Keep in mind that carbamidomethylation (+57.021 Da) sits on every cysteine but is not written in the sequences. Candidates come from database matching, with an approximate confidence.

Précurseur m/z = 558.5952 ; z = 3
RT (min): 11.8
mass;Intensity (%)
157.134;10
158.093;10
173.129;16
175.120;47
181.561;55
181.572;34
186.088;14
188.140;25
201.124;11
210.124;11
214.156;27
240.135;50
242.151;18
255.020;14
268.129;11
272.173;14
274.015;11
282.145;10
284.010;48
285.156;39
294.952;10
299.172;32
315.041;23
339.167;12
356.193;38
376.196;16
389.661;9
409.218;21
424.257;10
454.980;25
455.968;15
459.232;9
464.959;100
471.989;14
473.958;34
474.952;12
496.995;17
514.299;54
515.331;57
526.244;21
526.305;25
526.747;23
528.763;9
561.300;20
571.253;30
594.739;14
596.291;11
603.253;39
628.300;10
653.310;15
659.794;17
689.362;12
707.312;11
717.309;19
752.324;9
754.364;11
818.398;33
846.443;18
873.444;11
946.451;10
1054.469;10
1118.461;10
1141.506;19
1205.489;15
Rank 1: K(+42.01)NALSGENTGHM(+15.99)SNR
Est. probability: 99%
Molecular formula: C65H108N24O26S
Share of listed intensity explained: 30%
Bonds covered: 7 of 14
Protein: THO complex subunit 2 (THO2, P53552)
Protein's organism: Saccharomyces cerevisiae
Observed mass: 1672.764 Da
Order not fixed by the main ion series: K1-N2, G6-T9, G10-M12, S13-N14
Assigned peaks: y1 at 175.12, y3 at 376.20, y6 at 717.31, y10 at 1118.46, y11 at 1205.49, y11++ at 603.25, y12++ at 659.79, b2 at 285.16, b3 at 356.19, y1-NH3 at 158.09, y4-CH4SO at 459.23, y5-CH4SO at 596.29, y6-CH4SO at 653.31, y7-CH4SO at 754.36, y10-CH4SO at 1054.47, y11-CH4SO at 1141.51, y11-CH4SO++ at 571.25, y11-NH3++ at 594.74, b2-NH3 at 268.13, b3-NH3 at 339.17, internal-NAL at 299.17

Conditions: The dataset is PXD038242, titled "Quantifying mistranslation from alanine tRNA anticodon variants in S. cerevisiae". Sample organism: Saccharomyces cerevisiae. enzyme=trypsin. Precursors were fragmented using HCD; instrument: Orbitrap Eclipse.